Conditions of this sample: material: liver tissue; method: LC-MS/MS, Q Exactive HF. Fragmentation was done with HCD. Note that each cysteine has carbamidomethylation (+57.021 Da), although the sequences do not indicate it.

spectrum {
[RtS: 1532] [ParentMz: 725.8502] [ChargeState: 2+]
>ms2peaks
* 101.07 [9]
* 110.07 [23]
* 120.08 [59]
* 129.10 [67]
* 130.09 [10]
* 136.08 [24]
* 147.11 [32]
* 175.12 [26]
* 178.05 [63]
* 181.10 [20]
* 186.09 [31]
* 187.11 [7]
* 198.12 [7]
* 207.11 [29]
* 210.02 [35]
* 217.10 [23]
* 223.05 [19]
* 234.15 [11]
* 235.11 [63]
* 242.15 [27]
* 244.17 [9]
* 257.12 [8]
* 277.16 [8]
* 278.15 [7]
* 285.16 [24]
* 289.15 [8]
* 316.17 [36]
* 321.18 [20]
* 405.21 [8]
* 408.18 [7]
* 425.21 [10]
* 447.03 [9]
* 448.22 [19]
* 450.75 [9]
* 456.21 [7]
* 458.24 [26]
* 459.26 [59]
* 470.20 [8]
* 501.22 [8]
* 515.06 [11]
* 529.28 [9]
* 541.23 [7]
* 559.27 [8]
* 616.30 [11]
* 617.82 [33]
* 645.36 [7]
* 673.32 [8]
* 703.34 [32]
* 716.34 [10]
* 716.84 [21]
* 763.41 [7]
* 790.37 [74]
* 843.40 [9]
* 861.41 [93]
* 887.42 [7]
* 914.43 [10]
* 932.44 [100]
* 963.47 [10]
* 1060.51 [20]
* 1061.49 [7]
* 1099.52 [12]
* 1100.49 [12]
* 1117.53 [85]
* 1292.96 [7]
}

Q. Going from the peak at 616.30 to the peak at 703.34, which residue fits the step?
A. Subtraction gives 87.04, which matches the residue mass of serine (S) (87.03).

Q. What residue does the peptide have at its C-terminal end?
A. Lysine, K.

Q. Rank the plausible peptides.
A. FSVGQAASSSAHSSK (confidence 0.99)

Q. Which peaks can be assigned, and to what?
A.
y10	932.44
y9	861.41
y12	1117.53
y8	790.37
y1-H2O	129.10
b2	235.11
immonium F	120.08
b3-H2O	316.17
y7	703.34
y1	147.11
GQ internal	186.09
a2	207.11
y4	458.24
VGQ internal	285.16
immonium H	110.07
b2-H2O	217.10
precursor-H2O 2+	716.84
y11	1060.51
y3	321.18
y12-H2O	1099.52
y12-NH3	1100.49
y2	234.15
y6	616.30
y10-H2O	914.43
y1-NH3	130.09
y9-H2O	843.40
y5	529.28
immonium Q	101.07
y12 2+	559.27
GQA internal	257.12
SV internal	187.11

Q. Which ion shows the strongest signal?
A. m/z 932.44 represents y10, namely the last 10 residues (AASSSAHSSK), charge 1+.